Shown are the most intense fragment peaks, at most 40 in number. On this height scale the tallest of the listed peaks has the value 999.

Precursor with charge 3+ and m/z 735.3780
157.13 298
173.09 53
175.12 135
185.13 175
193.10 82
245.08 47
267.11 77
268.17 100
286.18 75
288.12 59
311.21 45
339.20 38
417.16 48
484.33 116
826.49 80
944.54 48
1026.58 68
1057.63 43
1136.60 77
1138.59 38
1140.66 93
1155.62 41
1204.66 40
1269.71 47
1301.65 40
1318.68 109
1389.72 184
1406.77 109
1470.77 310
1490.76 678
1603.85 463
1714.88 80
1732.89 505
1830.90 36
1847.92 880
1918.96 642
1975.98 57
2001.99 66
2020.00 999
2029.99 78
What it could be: {"ALTADEITAYEAEGREPIVR": "secure"}
Elemental formula: C95H154N26O34; Theoretical neutral mass: 2203.1121 Da; Precursor mass error: +0.0 ppm; Bonds covered: 13 of 19; Taxon: Streptomyces rimosus; Residues whose order the peaks leave open: A1-L2, A12-E13, G14-E16, P17-V19
Peak labels: a2 157.13; TA internal 173.09; y1 175.12; b2 185.13; DE internal 245.08; b3-H2O 268.17; b3 286.18; TAD internal 288.12; b4-H2O 339.20; TADE internal 417.16; y4 484.33; y7 826.49; y9 1026.58; y10-NH3 1138.59; y10 1155.62; y11-NH3 1301.65; y11 1318.68; y12 1389.72; y13 1490.76; y14 1603.85; y15-H2O 1714.88; y15 1732.89; y16-NH3 1830.90; y16 1847.92; y17 1918.96; y18-H2O 2001.99; y18 2020.00

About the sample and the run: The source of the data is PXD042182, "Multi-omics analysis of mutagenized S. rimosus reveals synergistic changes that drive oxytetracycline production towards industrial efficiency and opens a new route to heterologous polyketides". Species sampled: Streptomyces rimosus subsp. rimosus. Conditions of this sample: material: cells. The enzyme used for digestion was trypsin. Data were collected on Q Exactive HF. Multiply charged fragments may be listed at their singly charged m/z, since the data were charge-deconvoluted.